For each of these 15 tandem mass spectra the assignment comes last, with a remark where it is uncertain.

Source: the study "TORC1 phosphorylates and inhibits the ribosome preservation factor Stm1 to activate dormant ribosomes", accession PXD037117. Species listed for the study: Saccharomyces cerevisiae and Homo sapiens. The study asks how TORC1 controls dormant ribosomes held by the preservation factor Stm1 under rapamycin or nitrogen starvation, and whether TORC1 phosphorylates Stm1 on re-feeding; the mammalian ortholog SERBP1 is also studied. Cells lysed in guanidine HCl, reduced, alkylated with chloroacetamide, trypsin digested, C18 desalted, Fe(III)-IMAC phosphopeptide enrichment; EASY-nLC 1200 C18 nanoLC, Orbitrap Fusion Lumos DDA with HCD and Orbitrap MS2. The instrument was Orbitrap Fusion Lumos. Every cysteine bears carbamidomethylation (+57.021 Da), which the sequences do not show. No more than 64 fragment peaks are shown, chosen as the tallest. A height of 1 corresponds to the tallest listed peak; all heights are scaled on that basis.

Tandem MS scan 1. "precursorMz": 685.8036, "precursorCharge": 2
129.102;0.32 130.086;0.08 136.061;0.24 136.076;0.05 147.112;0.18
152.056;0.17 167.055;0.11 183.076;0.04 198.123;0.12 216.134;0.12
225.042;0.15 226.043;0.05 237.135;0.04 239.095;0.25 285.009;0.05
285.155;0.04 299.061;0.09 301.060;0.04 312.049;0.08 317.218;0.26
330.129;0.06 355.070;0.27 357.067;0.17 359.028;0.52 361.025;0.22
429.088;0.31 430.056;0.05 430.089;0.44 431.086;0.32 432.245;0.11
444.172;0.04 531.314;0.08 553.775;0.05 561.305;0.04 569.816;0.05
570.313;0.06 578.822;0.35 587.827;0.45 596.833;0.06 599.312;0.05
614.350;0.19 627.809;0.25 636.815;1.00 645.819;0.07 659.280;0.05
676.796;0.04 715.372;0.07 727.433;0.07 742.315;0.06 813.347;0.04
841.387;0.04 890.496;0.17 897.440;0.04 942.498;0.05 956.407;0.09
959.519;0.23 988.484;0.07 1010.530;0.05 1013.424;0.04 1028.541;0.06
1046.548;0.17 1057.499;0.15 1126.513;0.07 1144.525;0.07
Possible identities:
#1 KSS[Phospho]YIT[Phospho]VDGIK, 0.95
Peak labels:
636.815: precursor-H3PO4++
129.102: y1-H2O
317.218: y3
614.350: y6-H3PO4
147.112: y1
890.496: y8-H3PO4
1057.499: y9-H3PO4
216.134: b2
198.123: b2-H2O
432.245: y4
956.407: b8-H3PO4
130.086: y1-NH3
531.314: y5
1144.525: y10-H3PO4
1126.513: b10-H3PO4
727.433: y7-H3PO4
742.315: b6-H3PO4
659.280: b5
136.076: imm(Y)
561.305: b5-H3PO4
1013.424: b9-H3PO4
841.387: b7-H3PO4
676.796: precursor-H2O++
285.155: b3-H3PO4

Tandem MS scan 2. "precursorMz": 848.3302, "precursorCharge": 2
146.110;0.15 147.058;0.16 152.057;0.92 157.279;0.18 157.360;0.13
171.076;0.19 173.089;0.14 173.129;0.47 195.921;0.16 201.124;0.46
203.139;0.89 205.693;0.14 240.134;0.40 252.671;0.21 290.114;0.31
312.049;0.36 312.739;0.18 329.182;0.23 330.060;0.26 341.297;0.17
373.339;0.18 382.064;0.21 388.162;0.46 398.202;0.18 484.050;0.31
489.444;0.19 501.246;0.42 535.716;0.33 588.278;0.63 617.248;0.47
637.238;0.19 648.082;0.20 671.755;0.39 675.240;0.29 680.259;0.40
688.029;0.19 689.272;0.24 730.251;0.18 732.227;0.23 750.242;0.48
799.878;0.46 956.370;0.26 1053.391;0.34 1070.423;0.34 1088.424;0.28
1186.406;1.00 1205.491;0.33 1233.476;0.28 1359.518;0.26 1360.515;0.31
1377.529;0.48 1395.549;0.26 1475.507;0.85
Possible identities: none found

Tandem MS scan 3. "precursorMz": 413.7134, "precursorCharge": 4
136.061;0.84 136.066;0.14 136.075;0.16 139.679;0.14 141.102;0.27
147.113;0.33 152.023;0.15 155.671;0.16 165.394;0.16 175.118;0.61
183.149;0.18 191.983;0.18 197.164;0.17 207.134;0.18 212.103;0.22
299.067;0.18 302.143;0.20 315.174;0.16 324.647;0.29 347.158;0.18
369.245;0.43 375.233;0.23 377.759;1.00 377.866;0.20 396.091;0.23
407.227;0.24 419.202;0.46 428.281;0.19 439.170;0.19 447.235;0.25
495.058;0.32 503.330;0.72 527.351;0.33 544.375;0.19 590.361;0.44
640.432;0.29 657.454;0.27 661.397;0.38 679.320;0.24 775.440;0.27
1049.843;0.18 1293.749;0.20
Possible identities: unknown

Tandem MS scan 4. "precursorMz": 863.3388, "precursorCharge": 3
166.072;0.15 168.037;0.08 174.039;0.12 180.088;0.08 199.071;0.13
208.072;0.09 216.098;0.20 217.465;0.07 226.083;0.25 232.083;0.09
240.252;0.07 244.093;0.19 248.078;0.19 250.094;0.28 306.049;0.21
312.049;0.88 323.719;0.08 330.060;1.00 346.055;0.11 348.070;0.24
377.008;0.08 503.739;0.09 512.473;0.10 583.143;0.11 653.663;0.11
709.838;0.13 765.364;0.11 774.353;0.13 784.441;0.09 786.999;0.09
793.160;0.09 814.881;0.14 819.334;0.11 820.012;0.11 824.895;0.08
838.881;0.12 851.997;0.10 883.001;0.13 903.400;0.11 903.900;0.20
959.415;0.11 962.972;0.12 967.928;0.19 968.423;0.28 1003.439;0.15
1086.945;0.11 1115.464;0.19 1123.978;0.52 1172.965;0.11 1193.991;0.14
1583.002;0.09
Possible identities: none found

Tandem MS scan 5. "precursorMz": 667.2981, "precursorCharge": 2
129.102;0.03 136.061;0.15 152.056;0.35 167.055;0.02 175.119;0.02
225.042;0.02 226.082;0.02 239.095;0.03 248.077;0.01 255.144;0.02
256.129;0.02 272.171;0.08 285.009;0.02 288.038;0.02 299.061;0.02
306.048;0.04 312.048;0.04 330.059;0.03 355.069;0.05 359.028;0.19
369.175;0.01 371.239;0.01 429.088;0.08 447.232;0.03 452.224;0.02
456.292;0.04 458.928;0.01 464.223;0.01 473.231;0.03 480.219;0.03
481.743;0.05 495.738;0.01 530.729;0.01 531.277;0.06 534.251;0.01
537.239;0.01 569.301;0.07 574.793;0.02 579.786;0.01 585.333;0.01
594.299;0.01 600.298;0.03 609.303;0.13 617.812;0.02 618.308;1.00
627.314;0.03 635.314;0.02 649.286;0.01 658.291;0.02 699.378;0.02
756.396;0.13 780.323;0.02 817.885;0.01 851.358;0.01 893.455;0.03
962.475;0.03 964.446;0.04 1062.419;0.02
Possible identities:
#1 SSVS[Phospho]HGNEAIPR, 0.99
Peak labels:
618.308: precursor-H3PO4++
756.396: y7
272.171: y2
531.277: y10-H3PO4++
481.743: y9-H3PO4++
964.446: b10-H3PO4
456.292: y4
447.232: y8++
962.475: y9-H3PO4
480.219: b5-H3PO4
893.455: y8
658.291: precursor-H2O++
574.793: y11-H3PO4++
1062.419: b10
255.144: y2-NH3
780.323: b8-H3PO4
699.378: y6
175.119: y1
256.129: b3-H2O
851.358: b9-H3PO4
585.333: y5
537.239: b6-H3PO4
530.729: y9++

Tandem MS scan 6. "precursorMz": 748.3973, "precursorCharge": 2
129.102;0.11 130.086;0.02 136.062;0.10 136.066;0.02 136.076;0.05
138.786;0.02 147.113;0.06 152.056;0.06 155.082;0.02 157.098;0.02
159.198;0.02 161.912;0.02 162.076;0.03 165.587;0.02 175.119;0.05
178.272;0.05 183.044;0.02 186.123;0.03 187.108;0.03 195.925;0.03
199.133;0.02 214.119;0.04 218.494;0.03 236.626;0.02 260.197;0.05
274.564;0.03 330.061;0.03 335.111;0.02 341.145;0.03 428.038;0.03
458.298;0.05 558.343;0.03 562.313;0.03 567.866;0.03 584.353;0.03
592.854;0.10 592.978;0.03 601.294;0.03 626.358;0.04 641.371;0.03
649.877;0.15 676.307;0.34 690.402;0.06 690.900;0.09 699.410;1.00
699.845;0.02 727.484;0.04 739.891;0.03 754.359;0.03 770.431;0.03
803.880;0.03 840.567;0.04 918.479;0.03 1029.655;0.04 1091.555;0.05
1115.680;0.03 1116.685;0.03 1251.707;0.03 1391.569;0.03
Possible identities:
#1 VNS[Phospho]SSTIRLPTLK, 0.98
Peak labels:
699.410: precursor-H3PO4++
649.877: y12-H3PO4++
129.102: y1-H2O
592.854: y11-H3PO4++
147.113: y1
458.298: y4
260.197: y2
214.119: b2
840.567: y7
727.484: y6
626.358: b12-H3PO4++
1251.707: b12-H3PO4
1116.685: y10 iso1
739.891: precursor-NH3++
558.343: y10++
1115.680: y10
186.123: a2
130.086: y1-NH3

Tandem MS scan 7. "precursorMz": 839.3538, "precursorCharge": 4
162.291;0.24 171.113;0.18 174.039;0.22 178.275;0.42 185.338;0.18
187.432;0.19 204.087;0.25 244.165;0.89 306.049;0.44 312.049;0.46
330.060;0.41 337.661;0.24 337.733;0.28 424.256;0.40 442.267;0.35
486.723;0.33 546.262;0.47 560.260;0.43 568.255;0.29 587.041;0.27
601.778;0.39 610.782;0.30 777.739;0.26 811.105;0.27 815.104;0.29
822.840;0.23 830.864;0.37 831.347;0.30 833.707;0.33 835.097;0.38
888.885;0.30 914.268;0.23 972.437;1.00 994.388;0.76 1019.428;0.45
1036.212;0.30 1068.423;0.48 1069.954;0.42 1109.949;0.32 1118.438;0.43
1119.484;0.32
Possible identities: unidentified

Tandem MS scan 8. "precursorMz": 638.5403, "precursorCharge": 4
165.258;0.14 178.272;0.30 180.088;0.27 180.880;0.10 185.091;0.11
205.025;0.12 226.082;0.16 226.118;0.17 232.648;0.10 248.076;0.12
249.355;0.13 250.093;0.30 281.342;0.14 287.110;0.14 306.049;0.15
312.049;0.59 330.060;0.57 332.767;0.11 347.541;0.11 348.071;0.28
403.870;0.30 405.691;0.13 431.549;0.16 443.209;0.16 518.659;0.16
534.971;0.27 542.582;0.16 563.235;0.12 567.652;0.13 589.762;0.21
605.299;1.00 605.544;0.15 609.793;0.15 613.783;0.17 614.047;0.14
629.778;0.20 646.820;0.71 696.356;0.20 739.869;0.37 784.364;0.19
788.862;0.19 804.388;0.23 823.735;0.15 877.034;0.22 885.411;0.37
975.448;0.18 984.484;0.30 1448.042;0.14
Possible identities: unknown

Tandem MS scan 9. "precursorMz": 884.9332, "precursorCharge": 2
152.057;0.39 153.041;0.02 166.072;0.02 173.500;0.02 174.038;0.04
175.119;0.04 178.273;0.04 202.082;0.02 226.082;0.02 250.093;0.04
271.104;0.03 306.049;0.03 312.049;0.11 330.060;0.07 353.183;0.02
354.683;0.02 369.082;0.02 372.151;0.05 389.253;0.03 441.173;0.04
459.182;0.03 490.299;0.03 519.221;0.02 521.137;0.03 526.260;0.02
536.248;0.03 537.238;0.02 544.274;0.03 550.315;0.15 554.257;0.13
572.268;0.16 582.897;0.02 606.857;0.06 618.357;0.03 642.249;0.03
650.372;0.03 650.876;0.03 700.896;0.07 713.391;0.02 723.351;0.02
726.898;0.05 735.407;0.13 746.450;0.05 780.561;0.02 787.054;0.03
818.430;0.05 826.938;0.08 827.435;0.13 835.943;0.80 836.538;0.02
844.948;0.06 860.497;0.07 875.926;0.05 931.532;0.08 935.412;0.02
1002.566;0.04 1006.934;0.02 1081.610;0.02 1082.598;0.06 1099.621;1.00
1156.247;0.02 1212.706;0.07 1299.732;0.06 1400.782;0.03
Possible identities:
#1 SNS[Phospho]TSLPAANKQTTIR, 0.95
Peak labels:
1099.621: y10
835.943: precursor-H3PO4++
572.268: b6-H3PO4
550.315: y10++
735.407: y14-H3PO4++
931.532: y8
700.896: y13++
1212.706: y11
860.497: y7
1299.732: y12
606.857: y11++
1082.598: y10-NH3
875.926: precursor-H2O++
746.450: y6
372.151: b4-H3PO4
1002.566: y9
175.119: y1
490.299: y4
650.876: y12++ iso1
1400.782: y13
618.357: y5
271.104: b3-H3PO4
459.182: b5-H3PO4
650.372: y12++
389.253: y3
1081.610: y10-H2O
202.082: b2
369.082: b3

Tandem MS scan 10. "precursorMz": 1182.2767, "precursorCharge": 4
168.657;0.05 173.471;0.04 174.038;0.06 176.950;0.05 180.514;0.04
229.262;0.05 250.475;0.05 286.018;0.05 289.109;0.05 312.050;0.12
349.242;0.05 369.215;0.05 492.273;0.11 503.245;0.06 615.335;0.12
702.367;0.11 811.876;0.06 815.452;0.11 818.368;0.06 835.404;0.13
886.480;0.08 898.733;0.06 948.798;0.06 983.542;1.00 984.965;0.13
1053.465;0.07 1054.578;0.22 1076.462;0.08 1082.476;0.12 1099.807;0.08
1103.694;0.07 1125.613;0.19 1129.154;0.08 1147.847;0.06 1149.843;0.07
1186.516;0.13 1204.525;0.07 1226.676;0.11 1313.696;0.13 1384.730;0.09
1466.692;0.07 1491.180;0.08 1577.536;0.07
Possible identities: none found

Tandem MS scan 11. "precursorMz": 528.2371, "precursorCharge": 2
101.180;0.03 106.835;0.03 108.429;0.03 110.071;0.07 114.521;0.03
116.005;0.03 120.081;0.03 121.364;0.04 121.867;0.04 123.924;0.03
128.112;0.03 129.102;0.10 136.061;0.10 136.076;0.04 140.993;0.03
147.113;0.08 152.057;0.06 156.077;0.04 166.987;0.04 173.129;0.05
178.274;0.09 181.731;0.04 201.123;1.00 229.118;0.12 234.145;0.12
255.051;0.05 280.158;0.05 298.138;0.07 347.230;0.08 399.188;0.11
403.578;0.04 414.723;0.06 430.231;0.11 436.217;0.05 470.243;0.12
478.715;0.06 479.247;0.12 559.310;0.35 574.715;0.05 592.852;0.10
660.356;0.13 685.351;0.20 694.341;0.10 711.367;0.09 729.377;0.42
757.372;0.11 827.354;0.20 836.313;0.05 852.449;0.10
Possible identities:
#1 DIS[Phospho]TPDLSK, 0.98
Peak labels:
201.123: a2
729.377: y7-H3PO4
559.310: y5
827.354: y7
660.356: y6
229.118: b2
234.145: y2
479.247: precursor-H3PO4++
399.188: b4-H3PO4
129.102: y1-H2O
347.230: y3
147.113: y1
298.138: b3-H3PO4
280.158: y5++

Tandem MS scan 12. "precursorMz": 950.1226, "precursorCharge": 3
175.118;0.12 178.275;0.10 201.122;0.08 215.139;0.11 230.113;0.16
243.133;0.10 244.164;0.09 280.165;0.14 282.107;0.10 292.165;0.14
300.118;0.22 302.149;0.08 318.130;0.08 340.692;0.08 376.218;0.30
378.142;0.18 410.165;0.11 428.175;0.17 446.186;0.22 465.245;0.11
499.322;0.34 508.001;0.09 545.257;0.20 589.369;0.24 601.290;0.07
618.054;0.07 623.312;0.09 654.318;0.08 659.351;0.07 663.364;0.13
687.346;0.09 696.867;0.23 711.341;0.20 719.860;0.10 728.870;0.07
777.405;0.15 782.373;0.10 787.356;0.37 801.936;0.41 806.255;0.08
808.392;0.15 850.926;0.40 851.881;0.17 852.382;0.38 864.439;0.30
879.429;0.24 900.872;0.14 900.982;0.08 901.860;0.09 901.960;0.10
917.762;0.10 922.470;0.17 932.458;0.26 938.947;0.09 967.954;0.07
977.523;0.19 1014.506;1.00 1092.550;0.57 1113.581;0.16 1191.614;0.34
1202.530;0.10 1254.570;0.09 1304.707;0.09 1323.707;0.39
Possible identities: unknown

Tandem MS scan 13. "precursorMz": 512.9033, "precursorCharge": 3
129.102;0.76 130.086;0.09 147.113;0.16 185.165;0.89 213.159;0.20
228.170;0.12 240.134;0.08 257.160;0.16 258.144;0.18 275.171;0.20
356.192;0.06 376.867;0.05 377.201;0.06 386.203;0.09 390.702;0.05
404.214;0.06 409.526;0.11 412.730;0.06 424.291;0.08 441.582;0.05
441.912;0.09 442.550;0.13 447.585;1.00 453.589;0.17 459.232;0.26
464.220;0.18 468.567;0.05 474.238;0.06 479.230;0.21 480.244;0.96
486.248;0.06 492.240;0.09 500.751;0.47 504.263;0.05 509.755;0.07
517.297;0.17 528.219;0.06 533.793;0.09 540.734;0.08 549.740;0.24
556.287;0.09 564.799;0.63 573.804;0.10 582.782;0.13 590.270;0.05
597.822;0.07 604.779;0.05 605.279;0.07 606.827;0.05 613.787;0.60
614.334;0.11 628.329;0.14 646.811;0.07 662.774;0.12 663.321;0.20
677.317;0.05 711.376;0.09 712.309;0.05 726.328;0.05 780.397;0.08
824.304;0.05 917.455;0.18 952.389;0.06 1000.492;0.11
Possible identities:
#1 LVKT[Phospho]HS[Phospho]GHLEQK, 0.99
Peak labels:
480.244: precursor-H3PO4+++
185.165: a2
129.102: y1-H2O
613.787: y10-H3PO4++
459.232: y8-H3PO4++
549.740: y9-H3PO4++
213.159: b2
275.171: y2
663.321: y11-H3PO4++
258.144: y2-NH3
917.455: y8-H3PO4
517.297: y4
257.160: y2-H2O
147.113: y1
582.782: b10-H3PO4++
662.774: y10++
228.170: internal VK
130.086: y1-NH3
386.203: y3-H2O
711.376: y6
424.291: b4-H3PO4
780.397: y7-H3PO4
646.811: b11-H3PO4++
404.214: y3
356.192: y6++
504.263: b4-H2O
712.309: y11++
390.702: y7-H3PO4++

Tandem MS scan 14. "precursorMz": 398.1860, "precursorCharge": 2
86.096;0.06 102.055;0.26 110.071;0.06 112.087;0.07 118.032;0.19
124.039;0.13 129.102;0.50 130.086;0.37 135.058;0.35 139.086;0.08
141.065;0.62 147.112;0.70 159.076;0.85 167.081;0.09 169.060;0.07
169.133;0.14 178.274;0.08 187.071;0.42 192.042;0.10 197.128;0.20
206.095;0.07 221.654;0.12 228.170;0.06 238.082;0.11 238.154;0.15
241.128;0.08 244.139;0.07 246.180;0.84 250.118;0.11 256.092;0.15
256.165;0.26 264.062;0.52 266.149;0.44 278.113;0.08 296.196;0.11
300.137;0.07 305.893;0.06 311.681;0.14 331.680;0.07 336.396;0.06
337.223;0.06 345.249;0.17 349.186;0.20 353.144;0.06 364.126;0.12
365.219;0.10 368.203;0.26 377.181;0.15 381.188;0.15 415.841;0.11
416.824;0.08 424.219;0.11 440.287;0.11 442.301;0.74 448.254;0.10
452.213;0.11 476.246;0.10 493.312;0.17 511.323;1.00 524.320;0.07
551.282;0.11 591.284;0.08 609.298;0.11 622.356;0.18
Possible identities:
#1 GES[Phospho]PVVK, 0.99
Peak labels:
511.323: y5-H3PO4
159.076: a2
246.180: y2
442.301: y4
147.112: y1
129.102: y1-H2O
187.071: b2
130.086: y1-NH3
102.055: imm(E)
256.165: y5-H3PO4++
197.128: internal PV
345.249: y3
256.092: b3-H3PO4
169.133: internal PV-CO
221.654: y4++
364.126: internal S[Phospho]PV
452.213: b5-H3PO4
296.196: internal PVV
551.282: b6-H3PO4
609.298: y5
591.284: y5-H2O
169.060: b2-H2O
228.170: y2-H2O
353.144: b4-H3PO4

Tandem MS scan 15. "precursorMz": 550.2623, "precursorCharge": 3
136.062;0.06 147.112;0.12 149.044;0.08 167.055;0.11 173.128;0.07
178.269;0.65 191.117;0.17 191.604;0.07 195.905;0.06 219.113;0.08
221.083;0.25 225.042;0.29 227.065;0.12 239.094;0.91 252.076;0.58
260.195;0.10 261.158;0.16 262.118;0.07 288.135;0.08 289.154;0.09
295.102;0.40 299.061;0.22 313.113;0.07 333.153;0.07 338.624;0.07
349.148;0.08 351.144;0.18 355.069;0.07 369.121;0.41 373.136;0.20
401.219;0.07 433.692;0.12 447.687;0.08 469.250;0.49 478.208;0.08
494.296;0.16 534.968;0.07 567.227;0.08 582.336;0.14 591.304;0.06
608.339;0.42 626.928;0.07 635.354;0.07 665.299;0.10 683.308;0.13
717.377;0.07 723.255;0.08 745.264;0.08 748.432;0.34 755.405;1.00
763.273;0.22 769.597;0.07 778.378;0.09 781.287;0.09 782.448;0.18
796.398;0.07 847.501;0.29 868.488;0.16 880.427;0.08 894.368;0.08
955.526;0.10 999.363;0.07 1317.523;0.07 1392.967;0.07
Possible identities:
#1 KS[Phospho]HSSSSIFNSFLK, 0.40
#2 KSHS[Phospho]SSSIFNSFLK, 0.30
#3 KSHSS[Phospho]SSIFNSFLK, 0.25
#4 KSHSSS[Phospho]SIFNSFLK, 0.05
Too few site-determining ions to place the modification firmly.
Peak labels (best match):
755.405: y6
608.339: y5
763.273: b7-H2O
868.488: y7
494.296: y4
683.308: b7-H3PO4
147.112: y1
260.195: y2
955.526: y8
781.287: b7
349.148: internal FNS
894.368: b8
447.687: b8++
338.624: b6-H2O++
796.398: b8-H3PO4